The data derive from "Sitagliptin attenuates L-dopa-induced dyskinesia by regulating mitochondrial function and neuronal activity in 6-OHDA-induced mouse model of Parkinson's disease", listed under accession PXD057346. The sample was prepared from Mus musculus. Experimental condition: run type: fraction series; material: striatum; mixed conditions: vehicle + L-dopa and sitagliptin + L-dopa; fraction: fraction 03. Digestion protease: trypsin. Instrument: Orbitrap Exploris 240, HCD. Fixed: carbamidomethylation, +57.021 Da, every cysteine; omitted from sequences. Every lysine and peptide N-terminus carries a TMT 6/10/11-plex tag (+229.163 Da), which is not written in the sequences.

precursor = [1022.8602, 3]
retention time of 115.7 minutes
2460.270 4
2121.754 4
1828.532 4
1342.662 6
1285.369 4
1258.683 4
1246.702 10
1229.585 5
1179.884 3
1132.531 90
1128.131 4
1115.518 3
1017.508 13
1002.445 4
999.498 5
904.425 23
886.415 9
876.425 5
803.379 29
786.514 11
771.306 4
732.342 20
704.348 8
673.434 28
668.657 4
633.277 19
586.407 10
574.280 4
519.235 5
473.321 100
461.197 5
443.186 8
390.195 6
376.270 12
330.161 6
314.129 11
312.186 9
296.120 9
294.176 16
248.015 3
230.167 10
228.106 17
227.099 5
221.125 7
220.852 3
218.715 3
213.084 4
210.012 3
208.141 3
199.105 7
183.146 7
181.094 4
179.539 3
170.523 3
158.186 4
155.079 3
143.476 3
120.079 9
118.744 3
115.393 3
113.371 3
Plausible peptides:
1) CENVATLDPITFETPESFISLPK (prob. 99%)
Precursor mass error: -14.6 ppm
Cleavages seen: 16 of 22
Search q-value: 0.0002
Protein: Neurexin-1 (Nrxn1, Q9CS84)
Neutral mass: 3065.559 Da
Peak annotations: 473.32 y2, 1132.53 b8, 803.38 b5, 673.43 y4, 904.43 b6, 732.34 b4, 633.28 b3, 294.18 PIT-H2O internal, 1017.51 b7, 376.27 y1, 314.13 PES internal, 786.51 y5, 230.17 tag ion, 1246.70 y9, 586.41 y3, 120.08 imm(F), 886.42 b6-H2O, 312.19 PIT internal, 296.12 PES-H2O internal, 704.35 a4, 199.11 TP internal, 1342.66 b10, 390.20 b1, 330.16 TLD internal, 876.43 a6, 999.50 b7-H2O, 1229.59 b9, 461.20 PESF internal, 227.10 PE internal, 519.24 b2, 574.28 PESFI internal, 213.08 DP internal, 181.09 TP-H2O internal